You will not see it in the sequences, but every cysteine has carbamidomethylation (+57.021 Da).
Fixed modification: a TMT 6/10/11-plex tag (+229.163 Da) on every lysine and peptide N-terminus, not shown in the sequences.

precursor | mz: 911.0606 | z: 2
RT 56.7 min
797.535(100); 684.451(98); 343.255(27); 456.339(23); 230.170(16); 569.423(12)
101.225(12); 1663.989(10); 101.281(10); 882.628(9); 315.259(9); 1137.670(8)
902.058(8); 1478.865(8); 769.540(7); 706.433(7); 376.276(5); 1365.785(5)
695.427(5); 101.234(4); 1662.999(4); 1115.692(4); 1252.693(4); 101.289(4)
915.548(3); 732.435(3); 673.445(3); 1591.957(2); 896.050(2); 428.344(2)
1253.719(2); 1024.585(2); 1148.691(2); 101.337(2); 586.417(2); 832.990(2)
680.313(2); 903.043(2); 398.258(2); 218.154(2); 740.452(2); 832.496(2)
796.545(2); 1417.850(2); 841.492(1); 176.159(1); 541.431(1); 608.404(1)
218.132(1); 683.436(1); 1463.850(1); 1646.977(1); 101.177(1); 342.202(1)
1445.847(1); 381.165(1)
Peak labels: y1 (376.276), y3 (586.417), y4 (673.445), y7 (1024.585), y8 (1137.670), y9 (1252.693), y10 (1365.785), y11 (1478.865), b1 (343.255), b2 (456.339), b3 (569.423), b4 (684.451), b5 (797.535), b11 (1445.847), a1 (315.259), a2 (428.344), a3 (541.431), a5 (769.540), a11 (1417.850), p-H2O++ (902.058), internal ILD (342.202), whole tag (230.170)
Possible sequences:
* IILDLISESPIK with a sodium ion in place of a proton (+21.982 Da); the site is not settled - highly likely

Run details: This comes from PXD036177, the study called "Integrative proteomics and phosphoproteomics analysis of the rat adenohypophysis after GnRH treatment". Sample source (organism): Rattus norvegicus. Conditions of this sample: material: adenohypophysis; multiplexed conditions: negative control and GnRH (gonadorelin) treated. The proteins underwent trypsin digestion. Precursors were fragmented using HCD; instrument: Q Exactive HF.